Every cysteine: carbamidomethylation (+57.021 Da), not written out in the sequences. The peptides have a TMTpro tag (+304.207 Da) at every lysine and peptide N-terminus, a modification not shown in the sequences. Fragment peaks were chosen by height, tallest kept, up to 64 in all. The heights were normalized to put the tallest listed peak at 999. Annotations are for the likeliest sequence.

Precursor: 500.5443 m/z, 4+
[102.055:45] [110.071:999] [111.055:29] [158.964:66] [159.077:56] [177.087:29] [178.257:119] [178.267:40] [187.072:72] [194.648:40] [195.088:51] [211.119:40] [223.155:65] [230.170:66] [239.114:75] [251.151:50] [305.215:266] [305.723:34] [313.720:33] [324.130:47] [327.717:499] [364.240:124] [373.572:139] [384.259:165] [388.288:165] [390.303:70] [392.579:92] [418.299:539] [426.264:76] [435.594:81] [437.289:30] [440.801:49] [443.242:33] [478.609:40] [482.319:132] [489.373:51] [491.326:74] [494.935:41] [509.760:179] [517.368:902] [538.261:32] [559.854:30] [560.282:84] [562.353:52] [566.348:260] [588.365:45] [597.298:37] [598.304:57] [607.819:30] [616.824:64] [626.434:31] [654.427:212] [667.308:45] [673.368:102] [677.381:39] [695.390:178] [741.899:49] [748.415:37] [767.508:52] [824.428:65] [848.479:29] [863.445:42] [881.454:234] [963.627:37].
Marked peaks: 110.071 imm H, 517.368 b(2), 418.299 b(1), 327.717 b(3)++, 305.215 tag ion, 566.348 y(2), 881.454 y(5), 654.427 b(3), 509.760 y(6)++, 695.390 y(3), 384.259 b(4)++, 373.572 b(7)+++, 482.319 b(6)-H2O++, 673.368 y(9)++, 392.579 b(8)+++, 560.282 y(7)++, 435.594 b(9)+++, 239.114 internal TH, 491.326 b(6)++, 187.072 internal GE, 390.303 a(1), 824.428 y(4), 223.155 internal HI-CO, 616.824 y(8)++, 159.077 internal GE-CO, 767.508 b(4), 562.353 internal EK, 489.373 a(2), 195.088 internal HG, 251.151 internal HI, 741.899 y(10)++, 440.801 b(5)++, 324.130 internal HGE, 102.055 imm E, 588.365 b(8)++, 863.445 y(5)-H2O, 494.935 y(10)+++, 211.119 internal TH-CO, 478.609 b(10)+++, 677.381 y(3)-H2O, 748.415 internal GEEK, 963.627 b(6)-H2O, 626.434 a(3), 559.854 b(7)++, 607.819 y(8)-H2O++
Best hit: LVHIITHGEEKD
Est. probability: 99%
Mass error: +4.3 ppm | Intensity explained: 86% | Organism: Mus musculus | Neutral mass: 1998.148 Da | Peptide ends: one end was not made by the enzyme

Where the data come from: The sample is from Mus musculus. Cleavage enzyme: trypsin. The instrument was Orbitrap Fusion Lumos, and the fragmentation method was HCD.